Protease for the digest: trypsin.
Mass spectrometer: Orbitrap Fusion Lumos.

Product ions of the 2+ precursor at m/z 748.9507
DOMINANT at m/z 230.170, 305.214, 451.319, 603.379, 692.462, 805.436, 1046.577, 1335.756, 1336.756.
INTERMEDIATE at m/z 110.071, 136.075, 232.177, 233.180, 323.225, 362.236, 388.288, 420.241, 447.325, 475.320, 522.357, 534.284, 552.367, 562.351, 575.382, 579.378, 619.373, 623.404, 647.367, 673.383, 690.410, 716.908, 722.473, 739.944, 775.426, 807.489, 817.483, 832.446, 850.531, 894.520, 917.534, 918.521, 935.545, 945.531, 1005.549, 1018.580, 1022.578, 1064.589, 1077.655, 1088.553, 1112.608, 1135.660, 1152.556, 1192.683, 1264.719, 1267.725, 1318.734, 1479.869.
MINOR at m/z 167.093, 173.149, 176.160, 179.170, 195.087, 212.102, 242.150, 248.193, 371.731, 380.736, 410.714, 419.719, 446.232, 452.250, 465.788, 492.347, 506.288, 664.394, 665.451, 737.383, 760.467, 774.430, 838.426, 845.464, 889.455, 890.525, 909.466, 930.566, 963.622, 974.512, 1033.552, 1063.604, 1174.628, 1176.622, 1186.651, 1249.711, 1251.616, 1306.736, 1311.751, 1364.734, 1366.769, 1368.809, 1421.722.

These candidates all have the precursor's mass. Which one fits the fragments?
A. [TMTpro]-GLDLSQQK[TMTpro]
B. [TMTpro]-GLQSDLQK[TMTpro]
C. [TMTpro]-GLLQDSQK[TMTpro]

B, [TMTpro]-GLQSDLQK[TMTpro].

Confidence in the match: confident
Annotation:
intact tag: 305.214
b1+: 362.236
a2+: 447.325
y1+: 451.319
b2+: 475.320
y2-NH3+: 562.351
a3+: 575.382
y2+: 579.378
b3+: 603.379
b4-NH3+: 673.383
b4+: 690.410
y3+: 692.462
parent-H2O++: 739.944
b5+: 805.436
y4+: 807.489
a6+: 890.525
y5+: 894.520
b6+: 918.521
y6-NH3+: 1005.549
a7+: 1018.580
y6+: 1022.578
b7+: 1046.577
y7+: 1135.660